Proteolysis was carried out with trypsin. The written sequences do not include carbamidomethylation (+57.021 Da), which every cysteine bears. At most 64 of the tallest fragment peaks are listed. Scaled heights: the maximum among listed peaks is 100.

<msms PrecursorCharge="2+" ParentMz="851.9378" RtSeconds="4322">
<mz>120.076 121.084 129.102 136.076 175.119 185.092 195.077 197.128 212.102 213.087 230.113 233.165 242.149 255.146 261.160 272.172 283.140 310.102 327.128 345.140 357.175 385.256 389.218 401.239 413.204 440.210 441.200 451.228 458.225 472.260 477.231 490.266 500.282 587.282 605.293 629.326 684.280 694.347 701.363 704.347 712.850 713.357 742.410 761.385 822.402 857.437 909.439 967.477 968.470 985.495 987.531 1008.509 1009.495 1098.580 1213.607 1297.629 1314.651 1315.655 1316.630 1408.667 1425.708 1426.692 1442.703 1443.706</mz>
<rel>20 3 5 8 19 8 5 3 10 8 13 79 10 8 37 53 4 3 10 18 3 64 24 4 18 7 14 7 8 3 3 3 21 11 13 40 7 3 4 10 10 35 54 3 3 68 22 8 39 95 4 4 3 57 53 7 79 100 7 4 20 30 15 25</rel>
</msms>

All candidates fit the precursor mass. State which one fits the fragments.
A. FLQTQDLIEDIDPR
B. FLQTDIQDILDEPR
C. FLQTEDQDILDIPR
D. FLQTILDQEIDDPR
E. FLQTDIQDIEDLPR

E, that is, FLQTDIQDIEDLPR.

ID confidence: firm, 99%
Matched peaks: 175.119 y1+, 212.102 QT-H2O internal, 230.113 QT internal, 233.165 a2+, 242.149 LQ internal, 255.146 y2-NH3+, 261.160 b2+, 272.172 y2+, 327.128 QTD-H2O internal, 345.140 QTD internal, 357.175 DIQ internal, 385.256 y3+, 389.218 b3+, 458.225 LQTD internal, 472.260 b4-H2O+, 490.266 b4+, 500.282 y4+, 587.282 b5-H2O+, 605.293 b5+, 629.326 y5+, 712.850 y12-H2O++, 742.410 y6+, 857.437 y7+, 967.477 y8-H2O+, 968.470 y8-NH3+, 985.495 y8+, 1098.580 y9+, 1213.607 y10+, 1297.629 y11-NH3+, 1314.651 y11+, 1315.655 y11+ isotope, 1442.703 y12+, 1443.706 y12+ isotope